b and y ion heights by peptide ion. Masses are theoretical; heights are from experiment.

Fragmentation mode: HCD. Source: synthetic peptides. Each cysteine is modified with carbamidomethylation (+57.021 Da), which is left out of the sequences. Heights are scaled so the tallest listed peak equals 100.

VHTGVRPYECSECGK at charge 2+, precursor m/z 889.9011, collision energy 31
147.113 9 y1
204.134 32 y2
237.135 100 b2
338.182 24 b3
364.165 71 y3
493.208 17 y4
494.272 8 b5
580.240 7 y5
643.801 5 b11++
650.373 13 b6
708.322 11 b12++
740.270 14 y6
771.837 48 y13++
788.338 15 b13++
816.848 16 b14++
840.367 60 y14++
1039.532 15 b9
1129.429 21 y9
1199.563 8 b10
1286.595 12 b11
1384.598 7 y11
1415.637 46 b12
1441.620 16 y12
1542.667 43 y13
1575.668 6 b13
1632.689 7 b14

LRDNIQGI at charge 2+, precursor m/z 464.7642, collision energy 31
132.102 52 y1
189.123 67 y2
250.135 4 b4++
270.192 4 b2
306.677 5 b5++
317.182 3 y3
385.219 5 b3
399.217 3 b7++
499.262 100 b4
612.346 71 b5
740.405 93 b6
797.426 35 b7
815.437 5 y7

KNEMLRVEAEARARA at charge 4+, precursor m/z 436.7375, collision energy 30
237.151 4 y4++
243.145 1 b2
246.156 1 y2
272.669 37 y5++
317.193 1 y3
324.846 1 y9+++
337.191 1 y6++
372.188 1 b3
372.709 4 y7++
376.879 1 y10+++
386.710 1 b6++
414.574 2 y11+++
437.230 29 y8++
458.254 6 y12+++
486.765 4 y9++
500.265 1 b13+++
500.766 1 b8++
501.268 17 y13+++
503.228 1 b4
536.284 1 b9++
539.283 100 y14+++
600.806 4 b10++
616.312 1 b5
636.324 1 b11++
873.454 1 y8

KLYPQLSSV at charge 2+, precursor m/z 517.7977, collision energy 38
118.086 63 y1
205.118 100 y2
242.186 14 b2
251.655 3 b4++
292.150 9 y3
315.684 8 b5++
405.250 87 b3
415.742 1 b7++
533.293 2 y5
630.361 67 b5
743.445 15 b6
793.409 1 y7
830.477 6 b7
917.509 2 b8

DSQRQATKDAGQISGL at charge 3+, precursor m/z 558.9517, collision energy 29
132.102 80 y1
189.123 100 y2
203.066 3 b2
276.155 47 y3
308.146 1 b5++
331.125 1 b3
343.664 3 b6++
389.239 4 y4
458.236 5 b8++
487.226 11 b4
515.749 9 b9++
530.785 2 y11++
551.268 7 b10++
579.779 15 b11++
615.284 13 b5
643.808 69 b12++
645.357 4 y7
700.350 36 b13++
743.866 19 b14++
772.377 21 b15++
787.369 34 b7
915.464 7 b8
1030.491 7 b9
1101.528 2 b10
1158.550 2 b11